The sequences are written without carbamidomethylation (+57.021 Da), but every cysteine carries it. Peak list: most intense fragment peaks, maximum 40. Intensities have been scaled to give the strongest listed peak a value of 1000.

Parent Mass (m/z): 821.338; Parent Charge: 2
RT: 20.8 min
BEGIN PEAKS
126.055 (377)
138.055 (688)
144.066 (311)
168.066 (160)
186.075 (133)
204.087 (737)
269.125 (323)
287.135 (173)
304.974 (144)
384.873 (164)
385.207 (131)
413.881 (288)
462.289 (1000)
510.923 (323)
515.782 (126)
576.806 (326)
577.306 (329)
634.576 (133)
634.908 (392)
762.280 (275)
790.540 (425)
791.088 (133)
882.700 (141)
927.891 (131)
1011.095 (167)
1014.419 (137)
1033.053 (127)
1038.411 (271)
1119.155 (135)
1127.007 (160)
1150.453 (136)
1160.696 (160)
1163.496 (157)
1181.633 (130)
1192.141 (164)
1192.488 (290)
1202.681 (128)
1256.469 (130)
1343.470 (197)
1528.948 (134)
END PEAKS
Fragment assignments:
m/z 1038.411: y9
m/z 1256.469: y11
m/z 287.135: b3
m/z 269.125: b3-18
Proposed sequence: ANTVAM[Oxidation]ACEGGEQCK 60%; something else 40%
Precursor neutral mass: 1640.661 Da

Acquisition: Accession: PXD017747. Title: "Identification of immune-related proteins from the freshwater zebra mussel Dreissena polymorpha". Sample source (organism): Dreissena polymorpha. Digestion protease: trypsin. Acquisition was done on Q Exactive HF.